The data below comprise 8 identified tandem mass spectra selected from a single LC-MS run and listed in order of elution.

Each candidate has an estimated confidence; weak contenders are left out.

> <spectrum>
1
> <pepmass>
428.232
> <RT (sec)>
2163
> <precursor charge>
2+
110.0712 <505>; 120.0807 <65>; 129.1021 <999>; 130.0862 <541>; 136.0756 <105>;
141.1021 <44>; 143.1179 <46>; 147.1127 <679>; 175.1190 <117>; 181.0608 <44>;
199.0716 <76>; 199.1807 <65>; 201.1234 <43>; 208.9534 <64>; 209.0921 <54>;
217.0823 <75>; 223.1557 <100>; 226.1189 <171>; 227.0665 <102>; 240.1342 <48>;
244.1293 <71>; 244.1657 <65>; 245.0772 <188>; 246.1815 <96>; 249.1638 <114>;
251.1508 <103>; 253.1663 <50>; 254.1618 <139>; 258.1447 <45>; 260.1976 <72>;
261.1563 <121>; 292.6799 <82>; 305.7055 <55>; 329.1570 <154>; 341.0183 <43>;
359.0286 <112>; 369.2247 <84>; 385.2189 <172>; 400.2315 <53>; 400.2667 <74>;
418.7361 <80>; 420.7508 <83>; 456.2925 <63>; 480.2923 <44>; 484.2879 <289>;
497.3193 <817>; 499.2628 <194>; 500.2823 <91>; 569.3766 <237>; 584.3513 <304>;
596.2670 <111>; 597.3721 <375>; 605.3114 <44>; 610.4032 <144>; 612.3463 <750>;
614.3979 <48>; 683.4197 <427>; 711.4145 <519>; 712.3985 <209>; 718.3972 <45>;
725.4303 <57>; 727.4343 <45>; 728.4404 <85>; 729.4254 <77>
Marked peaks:
- 110.0712: H immonium
- 129.1021: y1-H2O
- 130.0862: y1-NH3
- 147.1127: y1
- 223.1557: a2
- 251.1508: b2
- 260.1976: y2
- 596.2670: b5
- 605.3114: y5
- 718.3972: y6
Sequences that fit:
- HLDTEIK [very likely]
Chemical formula: C37H62N10O13
Matched intensity: 29%
Bond coverage: 4 of 6
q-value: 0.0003
Likely interfering peptide: EDLPRPK (2+, m/z 427.74): y2 244.1657, b2 245.0772, y3 400.2667, y4 497.3193, y5 610.4032, y6 725.4303

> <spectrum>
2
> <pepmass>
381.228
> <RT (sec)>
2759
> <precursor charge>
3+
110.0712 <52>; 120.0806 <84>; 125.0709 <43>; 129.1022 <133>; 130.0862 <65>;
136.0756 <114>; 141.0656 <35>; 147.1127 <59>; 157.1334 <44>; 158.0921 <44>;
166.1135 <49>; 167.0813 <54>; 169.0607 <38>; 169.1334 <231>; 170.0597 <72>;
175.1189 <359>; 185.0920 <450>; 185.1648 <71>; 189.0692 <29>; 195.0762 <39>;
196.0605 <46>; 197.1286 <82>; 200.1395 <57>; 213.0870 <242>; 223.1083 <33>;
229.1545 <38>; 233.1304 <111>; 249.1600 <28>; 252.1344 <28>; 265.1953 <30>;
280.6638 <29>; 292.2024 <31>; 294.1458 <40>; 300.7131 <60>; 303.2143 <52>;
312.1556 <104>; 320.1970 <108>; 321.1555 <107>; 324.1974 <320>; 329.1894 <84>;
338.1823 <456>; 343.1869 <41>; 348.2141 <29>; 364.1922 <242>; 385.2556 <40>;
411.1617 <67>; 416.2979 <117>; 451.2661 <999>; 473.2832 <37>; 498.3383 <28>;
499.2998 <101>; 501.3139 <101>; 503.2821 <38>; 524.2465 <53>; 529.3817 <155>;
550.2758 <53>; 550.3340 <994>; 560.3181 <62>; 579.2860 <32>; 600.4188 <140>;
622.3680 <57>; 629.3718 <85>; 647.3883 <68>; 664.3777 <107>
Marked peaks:
- 158.0921: a2
- 169.0607: b2-NH3
- 175.1189: y1
- 200.1395: y3-NH3++
- 265.1953: y4++
- 292.2024: y5-NH3++
- 300.7131: y5++
- 303.2143: y2
- 411.1617: b4-H2O
- 416.2979: y3
- 524.2465: b5-H2O
- 529.3817: y4
- 600.4188: y5
Sequences that fit:
- QGENIALIKR [near certain]
Chemical formula: C49H88N16O15
Matched intensity: 15%
Bond coverage: 5 of 9
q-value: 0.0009

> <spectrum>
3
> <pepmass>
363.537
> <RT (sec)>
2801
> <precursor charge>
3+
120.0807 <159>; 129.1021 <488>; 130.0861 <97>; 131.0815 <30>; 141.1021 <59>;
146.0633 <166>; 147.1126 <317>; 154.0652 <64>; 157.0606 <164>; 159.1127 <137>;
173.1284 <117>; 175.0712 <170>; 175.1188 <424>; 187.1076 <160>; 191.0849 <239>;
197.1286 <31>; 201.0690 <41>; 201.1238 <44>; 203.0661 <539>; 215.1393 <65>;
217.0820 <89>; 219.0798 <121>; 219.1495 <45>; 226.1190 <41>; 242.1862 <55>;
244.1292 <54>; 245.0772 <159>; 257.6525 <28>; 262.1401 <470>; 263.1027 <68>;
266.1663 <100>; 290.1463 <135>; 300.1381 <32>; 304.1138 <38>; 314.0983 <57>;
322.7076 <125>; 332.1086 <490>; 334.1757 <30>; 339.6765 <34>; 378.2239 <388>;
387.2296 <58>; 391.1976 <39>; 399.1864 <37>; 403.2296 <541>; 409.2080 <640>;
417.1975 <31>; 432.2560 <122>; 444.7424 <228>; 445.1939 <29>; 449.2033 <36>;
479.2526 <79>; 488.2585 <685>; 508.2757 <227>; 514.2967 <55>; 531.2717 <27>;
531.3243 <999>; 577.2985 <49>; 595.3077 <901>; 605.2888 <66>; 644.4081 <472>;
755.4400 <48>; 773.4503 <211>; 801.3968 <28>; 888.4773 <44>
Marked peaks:
- 173.1284: a2
- 175.0712: SD-CO internal
- 175.1188: y1
- 201.1238: b2
- 203.0661: SD internal
- 217.0820: DE-CO internal
- 242.1862: IK internal
- 245.0772: DE internal
- 257.6525: y4-NH3++
- 266.1663: y4++
- 290.1463: y2
- 314.0983: SDE-H2O internal
- 322.7076: y5++
- 332.1086: SDE internal
- 378.2239: y6-H2O++
- 387.2296: y6++
- 403.2296: y3
- 417.1975: a4
- 444.7424: y7++
- 445.1939: b4
- 479.2526: y8-H2O++
- 488.2585: y8++
- 514.2967: y4-NH3
- 531.3243: y4
- 644.4081: y5
- 755.4400: y6-H2O
- 773.4503: y6
- 888.4773: y7
Sequences that fit:
- LSDEIKLDR [near certain]
Chemical formula: C46H81N13O17
Matched intensity: 55%
Bond coverage: 8 of 8
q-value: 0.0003

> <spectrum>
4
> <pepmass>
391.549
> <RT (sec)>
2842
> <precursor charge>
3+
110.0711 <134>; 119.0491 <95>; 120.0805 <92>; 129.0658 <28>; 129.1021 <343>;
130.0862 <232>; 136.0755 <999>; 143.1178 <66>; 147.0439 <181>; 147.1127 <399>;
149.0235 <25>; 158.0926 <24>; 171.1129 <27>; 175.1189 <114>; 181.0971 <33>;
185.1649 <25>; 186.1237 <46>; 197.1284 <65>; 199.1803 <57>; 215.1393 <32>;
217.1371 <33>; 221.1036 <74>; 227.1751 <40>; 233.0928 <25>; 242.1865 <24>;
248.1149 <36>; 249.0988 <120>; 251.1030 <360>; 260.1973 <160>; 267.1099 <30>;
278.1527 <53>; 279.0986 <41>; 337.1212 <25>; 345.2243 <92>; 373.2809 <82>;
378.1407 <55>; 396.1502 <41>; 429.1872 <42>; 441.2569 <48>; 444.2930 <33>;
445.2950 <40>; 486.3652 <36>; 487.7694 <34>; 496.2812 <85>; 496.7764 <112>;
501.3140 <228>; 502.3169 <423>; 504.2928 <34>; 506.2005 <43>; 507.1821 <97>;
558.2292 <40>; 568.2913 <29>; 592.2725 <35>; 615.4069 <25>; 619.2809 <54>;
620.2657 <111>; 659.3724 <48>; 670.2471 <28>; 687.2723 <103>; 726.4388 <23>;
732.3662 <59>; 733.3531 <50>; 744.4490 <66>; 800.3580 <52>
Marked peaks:
- 110.0711: H immonium
- 129.1021: y1-H2O
- 130.0862: y1-NH3
- 136.0755: Y immonium
- 147.1127: y1
- 199.1803: IL-CO internal
- 227.1751: IL internal
- 242.1865: y2-H2O
- 249.0988: HE-H2O internal
- 260.1973: y2
- 267.1099: HE internal
- 373.2809: y3
- 378.1407: HEE-H2O internal
- 396.1502: HEE internal
- 429.1872: b3
- 441.2569: y7++
- 486.3652: y4
- 496.2812: y8-H2O++
- 496.7764: y8-NH3++
- 558.2292: b4
- 615.4069: y5
- 670.2471: b5-NH3
- 687.2723: b5
- 726.4388: y6-H2O
- 744.4490: y6
- 800.3580: b6
Sequences that fit:
- YQHEEILLK [near certain]
Chemical formula: C54H85N13O16
Matched intensity: 54%
Bond coverage: 7 of 8
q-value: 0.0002

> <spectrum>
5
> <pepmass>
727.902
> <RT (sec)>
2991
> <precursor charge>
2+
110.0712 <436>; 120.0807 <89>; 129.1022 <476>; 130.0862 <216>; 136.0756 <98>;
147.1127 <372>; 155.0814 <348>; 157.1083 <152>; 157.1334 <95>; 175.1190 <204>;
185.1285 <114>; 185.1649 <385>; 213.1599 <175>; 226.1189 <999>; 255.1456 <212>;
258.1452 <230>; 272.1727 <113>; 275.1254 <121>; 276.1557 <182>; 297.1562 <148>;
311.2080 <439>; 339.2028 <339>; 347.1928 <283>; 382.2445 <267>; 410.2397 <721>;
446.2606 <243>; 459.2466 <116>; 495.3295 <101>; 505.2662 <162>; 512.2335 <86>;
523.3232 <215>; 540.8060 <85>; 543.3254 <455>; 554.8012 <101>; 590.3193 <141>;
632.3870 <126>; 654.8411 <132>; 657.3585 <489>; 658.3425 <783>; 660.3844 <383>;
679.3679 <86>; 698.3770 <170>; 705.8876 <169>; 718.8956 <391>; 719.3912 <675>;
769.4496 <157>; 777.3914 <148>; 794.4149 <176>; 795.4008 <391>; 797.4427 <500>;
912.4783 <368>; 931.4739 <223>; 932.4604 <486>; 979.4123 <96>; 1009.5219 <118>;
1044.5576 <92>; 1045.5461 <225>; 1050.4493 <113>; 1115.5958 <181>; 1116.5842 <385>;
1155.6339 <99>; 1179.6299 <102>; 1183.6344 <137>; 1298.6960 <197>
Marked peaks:
- 157.1083: y1-H2O
- 175.1190: y1
- 255.1456: y2-NH3
- 272.1727: y2
- 543.3254: y5
- 718.8956: p-H2O++
- 719.3912: p-NH3++
- 912.4783: b8
- 1155.6339: a11
- 1183.6344: b11
- 1298.6960: y12
Sequences that fit:
- RPTTVLEDATVPR [very likely]
Chemical formula: C62H107N19O21
Matched intensity: 18%
Bond coverage: 4 of 12
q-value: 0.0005

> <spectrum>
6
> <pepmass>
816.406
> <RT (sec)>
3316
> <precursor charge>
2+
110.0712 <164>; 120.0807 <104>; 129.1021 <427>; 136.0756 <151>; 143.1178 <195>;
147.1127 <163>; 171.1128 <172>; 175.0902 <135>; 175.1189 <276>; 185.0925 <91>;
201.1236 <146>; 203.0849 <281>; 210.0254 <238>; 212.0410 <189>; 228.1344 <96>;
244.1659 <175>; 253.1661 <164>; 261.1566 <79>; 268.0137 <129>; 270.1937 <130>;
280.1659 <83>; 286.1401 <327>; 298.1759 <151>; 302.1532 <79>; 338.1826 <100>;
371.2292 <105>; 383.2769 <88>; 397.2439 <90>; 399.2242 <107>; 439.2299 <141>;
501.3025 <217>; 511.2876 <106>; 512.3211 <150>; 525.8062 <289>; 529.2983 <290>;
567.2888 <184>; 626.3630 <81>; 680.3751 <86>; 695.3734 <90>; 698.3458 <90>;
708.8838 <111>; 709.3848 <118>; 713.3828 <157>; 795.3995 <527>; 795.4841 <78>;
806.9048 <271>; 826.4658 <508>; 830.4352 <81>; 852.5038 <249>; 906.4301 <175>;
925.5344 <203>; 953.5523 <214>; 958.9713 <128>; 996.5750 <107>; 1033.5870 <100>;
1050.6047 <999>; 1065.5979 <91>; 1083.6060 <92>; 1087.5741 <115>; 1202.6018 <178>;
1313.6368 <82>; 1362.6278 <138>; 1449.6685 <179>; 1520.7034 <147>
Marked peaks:
- 129.1021: y1-H2O
- 147.1127: y1
- 175.0902: a2
- 203.0849: b2
- 261.1566: y2
- 302.1532: b3
- 830.4352: y7
- 1087.5741: y10
- 1202.6018: y11
- 1313.6368: y12-NH3
Sequences that fit:
- MAVQDSGLNLDQVNK [very likely]
Chemical formula: C67H114N20O25S
Matched intensity: 14%
Bond coverage: 7 of 14
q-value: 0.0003

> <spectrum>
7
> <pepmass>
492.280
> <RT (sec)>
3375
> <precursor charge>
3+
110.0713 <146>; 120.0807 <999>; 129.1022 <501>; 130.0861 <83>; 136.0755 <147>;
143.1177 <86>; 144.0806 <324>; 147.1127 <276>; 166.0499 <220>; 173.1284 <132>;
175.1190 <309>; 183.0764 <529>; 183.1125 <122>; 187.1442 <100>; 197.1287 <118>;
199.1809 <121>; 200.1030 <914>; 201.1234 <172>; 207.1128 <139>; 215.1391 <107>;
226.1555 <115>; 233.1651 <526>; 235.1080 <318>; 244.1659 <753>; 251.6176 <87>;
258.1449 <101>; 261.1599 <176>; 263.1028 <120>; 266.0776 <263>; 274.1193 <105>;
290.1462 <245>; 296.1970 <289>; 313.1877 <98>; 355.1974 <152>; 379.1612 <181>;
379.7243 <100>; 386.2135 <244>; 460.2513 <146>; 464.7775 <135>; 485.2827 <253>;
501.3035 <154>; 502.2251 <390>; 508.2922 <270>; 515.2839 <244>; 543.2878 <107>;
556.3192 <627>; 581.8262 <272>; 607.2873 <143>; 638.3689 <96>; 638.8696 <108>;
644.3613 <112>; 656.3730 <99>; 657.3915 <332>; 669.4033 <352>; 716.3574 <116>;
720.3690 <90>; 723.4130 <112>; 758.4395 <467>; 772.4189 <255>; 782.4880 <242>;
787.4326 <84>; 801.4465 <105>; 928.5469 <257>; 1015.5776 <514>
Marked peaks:
- 120.0807: F immonium
- 129.1022: y1-H2O
- 130.0861: y1-NH3
- 147.1127: y1
- 183.0764: b2-NH3
- 187.1442: LT-CO internal
- 197.1287: LT-H2O internal
- 200.1030: b2
- 207.1128: FS-CO internal
- 215.1391: LT internal
- 226.1555: y2-H2O
- 233.1651: LF-CO internal
- 235.1080: FS internal
- 244.1659: y2
- 258.1449: KE internal
- 261.1599: LF internal
- 313.1877: b3
- 355.1974: y3-H2O
- 379.7243: y7++
- 460.2513: b4
- 464.7775: y9++
- 501.3035: y4
- 508.2922: y10++
- 581.8262: y11++
- 638.3689: y12++
- 638.8696: y12++ isotope
- 657.3915: y6
- 758.4395: y7
- 928.5469: y9
- 1015.5776: y10
Sequences that fit:
- AQLFSGLTGVKEPK [near certain]
Chemical formula: C67H111N17O20
Matched intensity: 57%
Bond coverage: 9 of 13
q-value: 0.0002

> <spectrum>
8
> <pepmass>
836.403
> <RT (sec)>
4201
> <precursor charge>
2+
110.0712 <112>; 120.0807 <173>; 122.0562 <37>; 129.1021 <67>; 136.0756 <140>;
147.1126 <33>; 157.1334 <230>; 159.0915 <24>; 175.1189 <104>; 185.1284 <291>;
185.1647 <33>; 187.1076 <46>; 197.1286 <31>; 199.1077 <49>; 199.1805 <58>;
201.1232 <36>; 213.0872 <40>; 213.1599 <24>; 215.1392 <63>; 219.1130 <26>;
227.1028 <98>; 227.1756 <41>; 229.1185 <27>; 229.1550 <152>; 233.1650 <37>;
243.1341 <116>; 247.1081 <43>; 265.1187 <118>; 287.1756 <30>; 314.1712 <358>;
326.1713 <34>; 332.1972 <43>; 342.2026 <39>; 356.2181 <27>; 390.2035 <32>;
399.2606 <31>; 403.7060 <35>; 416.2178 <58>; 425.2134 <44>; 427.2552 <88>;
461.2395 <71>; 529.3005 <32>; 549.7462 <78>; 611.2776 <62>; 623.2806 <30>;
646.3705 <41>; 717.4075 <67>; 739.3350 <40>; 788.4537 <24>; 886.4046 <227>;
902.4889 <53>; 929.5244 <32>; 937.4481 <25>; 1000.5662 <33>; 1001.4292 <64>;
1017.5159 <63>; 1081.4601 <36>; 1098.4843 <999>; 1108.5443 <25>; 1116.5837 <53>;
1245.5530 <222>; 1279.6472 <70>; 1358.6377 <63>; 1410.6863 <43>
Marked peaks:
- 120.0807: F immonium
- 136.0756: Y immonium
- 157.1334: a2
- 175.1189: y1
- 185.1284: b2
- 213.0872: PD internal
- 215.1392: LE-CO internal
- 243.1341: LE internal
- 314.1712: b3
- 356.2181: LEL internal
- 390.2035: ELF internal
- 399.2606: a4
- 425.2134: y3
- 427.2552: b4
- 549.7462: y9++
- 611.2776: y5
- 623.2806: y10++
- 739.3350: y6
- 886.4046: y7
- 1001.4292: y8
- 1081.4601: y9-NH3
- 1098.4843: y9
- 1245.5530: y10
- 1358.6377: y11
Sequences that fit:
- ALELFPDFQGESYR [near certain]
Chemical formula: C77H110N18O24
Matched intensity: 64%
Bond coverage: 10 of 13
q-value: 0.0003
Likely interfering peptide: EYPEVELTHMYVDNAAMQLVR (3+, m/z 836.74): y5 646.3705, y6 717.4075, y8 902.4889, y9 1017.5159, y10 1116.5837, y11 1279.6472, y12 1410.6863

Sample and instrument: The protease used was trypsin. Spectra were recorded on Orbitrap Exploris 480 using HCD fragmentation.